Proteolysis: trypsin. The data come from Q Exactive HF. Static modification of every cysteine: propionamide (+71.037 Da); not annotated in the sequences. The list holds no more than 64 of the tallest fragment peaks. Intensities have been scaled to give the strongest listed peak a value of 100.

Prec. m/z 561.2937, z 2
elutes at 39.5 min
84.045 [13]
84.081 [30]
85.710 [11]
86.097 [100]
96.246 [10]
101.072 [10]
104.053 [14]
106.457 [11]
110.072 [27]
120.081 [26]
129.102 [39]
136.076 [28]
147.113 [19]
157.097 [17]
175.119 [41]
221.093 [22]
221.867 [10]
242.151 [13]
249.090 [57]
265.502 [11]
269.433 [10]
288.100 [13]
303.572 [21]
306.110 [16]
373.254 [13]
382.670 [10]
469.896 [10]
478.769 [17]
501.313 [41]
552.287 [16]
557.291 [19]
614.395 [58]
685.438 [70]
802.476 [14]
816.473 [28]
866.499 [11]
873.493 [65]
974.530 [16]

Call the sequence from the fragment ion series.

From precursor m/z 561.2937 and charge 2+, the neutral mass comes to 1120.573 Da.

y fragments, read from the C-terminus, starting with one water and one proton (19.018):
y1 175.119: +156.101 = R
y3 373.254: +198.135 = tentatively V + V
y4 501.313: +128.059 = Q
y5 614.395: +113.082 = L/I
y6 685.438: +71.043 = A
y7 816.473: +131.035 = M
y8 873.493: +57.020 = G
y9 974.530: +101.037 = T
End of the y ladder to MH+: 147.05 = M(+15.99)

We read the b series from the N-terminus, starting from a proton (1.007):
b2 249.090: +248.083 = a gap that could be M(+15.99) + T
b3 306.110: +57.020 = G

Putting the steps together: M[Oxidation]TGMALQ[gap 198.135]R. This is not a full sequence. L is written for L/I.

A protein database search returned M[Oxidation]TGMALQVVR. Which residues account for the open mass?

VV weighs 198.137, for the gap of 198.135.
Whole peptide: calculated 1120.573 Da, measured 1120.573.

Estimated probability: 0.99
Interpreted peaks: 84.045 = imm(Q-NH3) | 86.097 = imm(L/I) | 101.072 = imm(Q) | 104.053 = imm(M) | 175.119 = y1 | 221.093 = a2 | 242.151 = int(LQ) | 249.090 = b2 | 288.100 = b3-H2O | 306.110 = b3 | 373.254 = y3 | 478.769 = y9-H2O++ | 501.313 = y4 | 552.287 = precursor-H2O++ | 614.395 = y5 | 685.438 = y6 | 816.473 = y7 | 873.493 = y8 | 974.530 = y9